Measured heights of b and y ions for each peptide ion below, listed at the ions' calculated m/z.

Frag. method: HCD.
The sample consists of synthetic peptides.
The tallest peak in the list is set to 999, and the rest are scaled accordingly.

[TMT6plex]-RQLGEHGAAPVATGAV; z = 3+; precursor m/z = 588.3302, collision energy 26
(118.086 159) [y1]
(189.123 217) [y2]
(246.145 72) [y3]
(347.193 130) [y4]
(407.243 29) [b5²⁺]
(418.230 43) [y5]
(539.801 72) [b8²⁺]
(575.320 622) [b9²⁺]
(614.351 29) [y7]
(623.846 58) [b10²⁺]
(673.381 811) [b11²⁺]
(708.899 999) [b12²⁺]
(759.423 348) [b13²⁺]
(787.934 767) [b14²⁺]
(823.452 348) [b15²⁺]
(1149.633 29) [b9]

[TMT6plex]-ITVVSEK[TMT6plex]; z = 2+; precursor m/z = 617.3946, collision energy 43
(343.254 879) [b1]
(376.276 799) [y1]
(444.302 999) [b2]
(505.318 290) [y2]
(543.370 789) [b3]
(592.350 809) [y3]
(642.439 480) [b4]
(691.419 500) [y4]
(729.471 170) [b5]
(790.487 210) [y5]
(858.513 100) [b6]
(891.535 480) [y6]

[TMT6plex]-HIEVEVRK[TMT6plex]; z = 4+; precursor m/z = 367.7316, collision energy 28
(184.118 220) [b1²⁺]
(240.660 30) [b2²⁺]
(266.692 30) [y2²⁺]
(305.182 150) [b3²⁺]
(316.226 440) [y3²⁺]
(354.716 30) [b4²⁺]
(364.884 10) [b7³⁺]
(367.229 999) [b1]
(367.899 10) [y7³⁺]
(376.276 160) [y1]
(380.748 130) [y4²⁺]
(419.237 20) [b5²⁺]
(430.282 500) [y5²⁺]
(480.313 120) [b2]
(494.803 849) [y6²⁺]
(551.345 160) [y7²⁺]
(609.356 110) [b3]
(708.424 20) [b4]
(837.467 10) [b5]

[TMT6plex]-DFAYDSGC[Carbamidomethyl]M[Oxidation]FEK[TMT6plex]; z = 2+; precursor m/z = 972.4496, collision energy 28
(345.197 629) [b1]
(376.276 609) [y1]
(492.266 330) [b2]
(505.318 170) [y2]
(563.303 490) [b3]
(652.387 140) [y3]
(726.366 250) [b4]
(799.422 40) [y4]
(841.393 999) [b5]
(928.425 130) [b6]
(959.453 30) [y5]
(985.446 50) [b7]
(1016.474 60) [y6]
(1103.506 250) [y7]
(1145.477 60) [b8]
(1218.533 60) [y8]
(1292.512 20) [b9]
(1381.597 50) [y9]
(1452.634 20) [y10]
(1568.624 20) [b11]
(1599.702 20) [y11]

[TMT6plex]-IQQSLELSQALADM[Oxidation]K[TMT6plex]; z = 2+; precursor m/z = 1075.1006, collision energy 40
(343.254 911) [b1]
(376.276 582) [y1]
(471.313 797) [b2]
(523.311 139) [y2]
(599.371 582) [b3]
(638.338 25) [y3]
(686.403 645) [b4]
(709.375 38) [y4]
(799.488 417) [b5]
(893.496 25) [y6]
(928.530 999) [b6]
(1041.614 379) [b7]
(1128.646 228) [b8]
(1256.705 177) [b9]
(1327.742 164) [b10]
(1440.826 63) [b11]
(1626.890 38) [b13]

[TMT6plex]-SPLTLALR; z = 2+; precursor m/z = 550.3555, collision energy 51
(175.119 999) [y1]
(287.190 80) [y5²⁺]
(288.203 120) [y2]
(317.202 679) [b1]
(359.240 90) [y3]
(414.255 50) [b2]
(472.324 70) [y4]
(527.339 500) [b3]
(573.372 80) [y5]
(628.387 609) [b4]
(686.456 60) [y6]
(741.471 100) [b5]
(783.509 90) [y7]
(812.508 30) [b6]

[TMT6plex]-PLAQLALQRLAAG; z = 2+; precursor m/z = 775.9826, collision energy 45
(147.076 40) [y2]
(327.223 80) [b1]
(440.307 579) [b2]
(487.299 120) [y5]
(511.344 549) [b3]
(610.887 60) [b9²⁺]
(615.357 70) [y6]
(639.403 999) [b4]
(728.441 90) [y7]
(752.487 549) [b5]
(799.478 160) [y8]
(823.524 619) [b6]
(912.562 100) [y9]
(936.608 160) [b7]
(1040.621 90) [y10]
(1064.667 70) [b8]
(1111.658 140) [y11]
(1224.742 80) [y12]

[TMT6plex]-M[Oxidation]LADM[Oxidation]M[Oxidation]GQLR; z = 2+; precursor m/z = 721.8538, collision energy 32
(175.119 749) [y1]
(377.206 375) [b1]
(473.283 250) [y4]
(490.290 250) [b2]
(561.327 125) [b3]
(676.354 999) [b4]
(767.354 375) [y6]
(1066.502 125) [y9]